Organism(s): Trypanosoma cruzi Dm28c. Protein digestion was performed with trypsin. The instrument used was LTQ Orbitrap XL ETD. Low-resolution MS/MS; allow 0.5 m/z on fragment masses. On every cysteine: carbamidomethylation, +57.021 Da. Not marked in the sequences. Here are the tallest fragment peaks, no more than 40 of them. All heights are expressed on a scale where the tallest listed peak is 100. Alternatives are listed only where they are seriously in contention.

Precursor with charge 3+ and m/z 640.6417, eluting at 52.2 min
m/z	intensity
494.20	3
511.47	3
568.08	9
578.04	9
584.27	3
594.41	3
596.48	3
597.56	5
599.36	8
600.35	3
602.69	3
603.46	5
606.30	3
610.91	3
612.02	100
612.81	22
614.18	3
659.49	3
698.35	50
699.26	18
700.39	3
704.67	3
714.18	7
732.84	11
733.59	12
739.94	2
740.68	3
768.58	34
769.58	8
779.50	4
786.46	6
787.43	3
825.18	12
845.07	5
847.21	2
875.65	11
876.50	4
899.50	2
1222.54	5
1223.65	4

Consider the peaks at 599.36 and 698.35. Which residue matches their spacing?
That is a gap of 98.99, so it matches valine (V) (residue mass 99.07).

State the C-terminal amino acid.
It is arginine (R).

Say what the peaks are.
| m/z | ion |
|---|---|
| 494.20 | y4 |
| 511.47 | b9^2 |
| 568.08 | b10^2 |
| 599.36 | b5 |
| 600.35 | b5 13C |
| 606.30 | y5-NH3 |
| 612.02 | y10^2 |
| 698.35 | b6 |
| 699.26 | b6 13C |
| 779.50 | b13^2 |
| 786.46 | y6 |
| 787.43 | y6 13C |
| 845.07 | b14^2 |
| 847.21 | y14^2 |
| 899.50 | y7 |
| 1222.54 | y10 |
| 1223.65 | y10 13C |

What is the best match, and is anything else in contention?
RANQEVPPELYEMMGR
Assignment confidence: 99%

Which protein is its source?
Probable eukaryotic initiation factor 4A (Tc00.1047053508973.50, Q4DBF7), residues 438 to 453 (other genes whose proteins hold it: 1).

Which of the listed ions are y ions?
y4, y6, y7, y10 and y14.